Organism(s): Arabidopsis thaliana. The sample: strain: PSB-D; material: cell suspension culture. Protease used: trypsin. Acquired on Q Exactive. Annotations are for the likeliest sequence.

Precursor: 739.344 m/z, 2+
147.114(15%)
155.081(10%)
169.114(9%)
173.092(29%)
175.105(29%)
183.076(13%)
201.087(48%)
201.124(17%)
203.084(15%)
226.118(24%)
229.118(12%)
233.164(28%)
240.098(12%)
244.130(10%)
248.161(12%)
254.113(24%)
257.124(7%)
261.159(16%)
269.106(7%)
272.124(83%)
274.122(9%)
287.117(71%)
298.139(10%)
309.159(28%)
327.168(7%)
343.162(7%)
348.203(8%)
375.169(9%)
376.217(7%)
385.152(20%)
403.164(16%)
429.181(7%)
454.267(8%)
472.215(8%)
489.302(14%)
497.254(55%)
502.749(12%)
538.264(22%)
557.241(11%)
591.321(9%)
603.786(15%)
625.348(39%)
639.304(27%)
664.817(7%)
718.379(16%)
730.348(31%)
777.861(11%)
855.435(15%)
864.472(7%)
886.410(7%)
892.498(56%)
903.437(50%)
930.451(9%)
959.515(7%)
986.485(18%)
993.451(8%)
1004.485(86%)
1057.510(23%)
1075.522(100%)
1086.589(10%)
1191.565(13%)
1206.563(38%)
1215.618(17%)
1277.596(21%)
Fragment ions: 287.117 (y(2) +HM); 497.254 (y(4) +PI); 625.348 (y(5) +K); 903.437 (y(7) +YD); 1004.485 (y(8) +T); 502.749 (y(8)²⁺); 1075.522 (y(9) +A); 538.264 (y(9)²⁺); 1206.563 (y(10) +M); 603.786 (y(10)²⁺); 1277.596 (y(11) +A); 639.304 (y(11)²⁺); 201.087 (b(2) +EA); 272.124 (b(3) +A); 403.164 (b(4) +M); 1191.565 (b(11)); 664.817 (b(12)²⁺ +H); 269.106 (y(2)-H2O); 886.410 (y(7)-NH3); 1057.510 (y(9)-H2O); 183.076 (b(2)-H2O); 254.113 (b(3)-H2O); 385.152 (b(4)-H2O); 557.241 (b(6)-H2O); 173.092 (a(2)); 244.130 (a(3)); 375.169 (a(4)); 203.084 (internal-AM); 274.122 (internal-AAM); 348.203 (internal-PIH); 454.267 (internal-DKPI)
Proposed peptides:
  EAAMATYDKPIHM | 0.99
Mods: none | Share of listed intensity explained: 64% | Bond coverage: 9 of 12 | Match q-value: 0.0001